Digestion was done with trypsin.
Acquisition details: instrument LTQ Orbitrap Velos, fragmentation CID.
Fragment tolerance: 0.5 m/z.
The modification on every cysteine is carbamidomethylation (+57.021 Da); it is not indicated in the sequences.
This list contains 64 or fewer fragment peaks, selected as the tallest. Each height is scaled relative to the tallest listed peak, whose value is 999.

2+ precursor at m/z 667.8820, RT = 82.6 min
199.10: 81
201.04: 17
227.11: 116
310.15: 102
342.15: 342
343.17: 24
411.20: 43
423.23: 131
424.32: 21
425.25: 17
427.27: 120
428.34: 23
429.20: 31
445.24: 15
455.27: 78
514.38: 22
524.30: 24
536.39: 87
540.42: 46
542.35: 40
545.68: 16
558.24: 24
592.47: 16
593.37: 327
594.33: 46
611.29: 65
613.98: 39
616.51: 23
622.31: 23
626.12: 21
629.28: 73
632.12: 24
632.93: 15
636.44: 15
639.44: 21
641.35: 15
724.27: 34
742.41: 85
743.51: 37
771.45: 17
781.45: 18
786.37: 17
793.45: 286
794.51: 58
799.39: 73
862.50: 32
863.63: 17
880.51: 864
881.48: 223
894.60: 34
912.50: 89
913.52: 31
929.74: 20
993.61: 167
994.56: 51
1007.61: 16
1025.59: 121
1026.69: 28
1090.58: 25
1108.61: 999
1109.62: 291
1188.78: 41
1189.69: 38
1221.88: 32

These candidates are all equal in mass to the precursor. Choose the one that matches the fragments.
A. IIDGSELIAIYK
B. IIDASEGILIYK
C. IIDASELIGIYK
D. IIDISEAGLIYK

D (IIDISEAGLIYK). Per candidate, the matched b and y ions number 12 for A, 14 for B, 14 for C and 19 for D.

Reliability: near certain, 99%
Assigned peaks: 199.10 = a2, 227.11 = b2, 310.15 = y2, 342.15 = b3, 423.23 = y3, 424.32 = y3 isotope, 427.27 = a4, 455.27 = b4, 514.38 = a5, 524.30 = b5-H2O, 536.39 = y4, 542.35 = b5, 593.37 = y5, 594.33 = y5 isotope, 611.29 = y11++, 742.41 = b7, 743.51 = b7 isotope, 781.45 = b8-H2O, 793.45 = y7, 794.51 = y7 isotope, 799.39 = b8, 862.50 = y8-H2O, 863.63 = y8-H2O isotope, 880.51 = y8, 881.48 = y8 isotope, 894.60 = b9-H2O, 912.50 = b9, 913.52 = b9 isotope, 993.61 = y9, 994.56 = y9 isotope, 1007.61 = b10-H2O, 1025.59 = b10, 1026.69 = b10 isotope, 1090.58 = y10-H2O, 1108.61 = y10, 1109.62 = y10 isotope, 1188.78 = b11, 1189.69 = b11 isotope